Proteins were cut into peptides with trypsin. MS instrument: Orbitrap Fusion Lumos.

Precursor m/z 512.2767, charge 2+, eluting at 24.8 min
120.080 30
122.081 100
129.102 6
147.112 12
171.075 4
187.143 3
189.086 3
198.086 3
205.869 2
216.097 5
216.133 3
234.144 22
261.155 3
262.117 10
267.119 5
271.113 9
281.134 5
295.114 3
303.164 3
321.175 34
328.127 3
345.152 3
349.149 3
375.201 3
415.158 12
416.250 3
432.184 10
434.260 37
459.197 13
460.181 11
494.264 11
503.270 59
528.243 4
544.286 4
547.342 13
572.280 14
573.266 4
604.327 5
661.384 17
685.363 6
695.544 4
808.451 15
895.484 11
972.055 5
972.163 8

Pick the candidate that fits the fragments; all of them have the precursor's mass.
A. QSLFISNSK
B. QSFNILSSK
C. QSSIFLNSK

Answer: B

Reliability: confident, 99%
Fragment ions: parent-H2O^2 503.270, y4 434.260, y3 321.175, imm F 120.080, y2 234.144, y6 661.384, y7 808.451, b5-H2O 572.280, b4-H2O 459.197, y5 547.342, y1 147.112, y8 895.484, b4-NH3 460.181, int. FN 262.117, y1-H2O 129.102, b6-H2O 685.363, b2 216.097, b5-NH3 573.266, y2-H2O 216.133, b3-H2O 345.152, int. FNI 375.201, b2-H2O 198.086, y4-H2O 416.250, int. SFN 349.149, y3-H2O 303.164